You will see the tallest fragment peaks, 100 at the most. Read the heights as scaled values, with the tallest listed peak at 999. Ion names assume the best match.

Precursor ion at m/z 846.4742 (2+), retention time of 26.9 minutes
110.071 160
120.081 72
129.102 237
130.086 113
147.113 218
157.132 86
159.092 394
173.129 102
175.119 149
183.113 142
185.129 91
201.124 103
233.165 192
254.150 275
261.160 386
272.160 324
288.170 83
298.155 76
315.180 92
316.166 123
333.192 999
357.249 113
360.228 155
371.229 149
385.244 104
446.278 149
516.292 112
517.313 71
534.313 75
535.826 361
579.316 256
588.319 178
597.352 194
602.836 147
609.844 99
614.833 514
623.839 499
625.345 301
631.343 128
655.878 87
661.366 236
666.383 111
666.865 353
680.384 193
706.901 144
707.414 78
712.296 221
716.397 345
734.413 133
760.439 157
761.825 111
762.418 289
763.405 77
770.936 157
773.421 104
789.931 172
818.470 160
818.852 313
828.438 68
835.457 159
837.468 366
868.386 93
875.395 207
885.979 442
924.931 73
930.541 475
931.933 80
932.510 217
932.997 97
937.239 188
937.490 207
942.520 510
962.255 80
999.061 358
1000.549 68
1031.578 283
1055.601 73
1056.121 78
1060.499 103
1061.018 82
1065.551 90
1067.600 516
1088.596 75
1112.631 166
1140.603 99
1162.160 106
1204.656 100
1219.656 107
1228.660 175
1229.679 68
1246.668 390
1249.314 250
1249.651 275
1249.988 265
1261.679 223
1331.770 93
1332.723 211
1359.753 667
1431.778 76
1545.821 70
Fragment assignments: 147.113 = y1, 333.192 = y2, 446.278 = y3, 517.313 = y4, 661.366 = y6, 760.439 = y7, 930.541 = y9, 1067.600 = y10, 1204.656 = y11, 602.836 = y11²⁺, 1261.679 = y12, 631.343 = y12²⁺, 1332.723 = y13, 666.865 = y13²⁺, 1431.778 = y14, 716.397 = y14²⁺, 789.931 = y15²⁺, 261.160 = b2, 360.228 = b3, 625.345 = b6, 932.510 = b9, 1031.578 = b10, 516.292 = b10²⁺, 1088.596 = b11, 588.319 = b12²⁺, 1246.668 = b13, 623.839 = b13²⁺, 1359.753 = b14, 680.384 = b14²⁺, 1545.821 = b15, 773.421 = b15²⁺, 129.102 = y1-H2O, 130.086 = y1-NH3, 315.180 = y2-H2O, 316.166 = y2-NH3, 579.316 = b12-H2O²⁺, 1228.660 = b13-H2O, 614.833 = b13-H2O²⁺, 233.165 = a2, 597.352 = a6, 837.468 = precursor-H2O²⁺, 157.132 = int(AI-CO), 185.129 = int(AI), 254.150 = int(SAI-H2O), 272.160 = int(SAI), 110.071 = Imm-H, 120.081 = Imm-F, 159.092 = Imm-W
Peptide call: IFVAGHHGLVGSAIWK, 0.99
Modifications: none
Molecular formula: C81H122N22O18
Theoretical neutral mass: 1690.9307 Da
Intensity explained: 60%
Bonds covered: 14 of 15
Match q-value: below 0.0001
Source protein: GDP-L-fucose synthase (fcl, B2URI8)
Location: 7-22
Measured neutral mass: 1690.934 Da
Stretches of unproven order: G8-L9

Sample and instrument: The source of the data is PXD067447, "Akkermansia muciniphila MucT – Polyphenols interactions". Sample organism: Akkermansia muciniphila ATCC BAA-835. Sample conditions: strain: MucT (ATCC BAA-835); material: cells; medium: basal medium; treatment: vehicle control; time: 12 h. Proteolytic enzyme: trypsin. Instrument and fragmentation method: Orbitrap Exploris 480, HCD.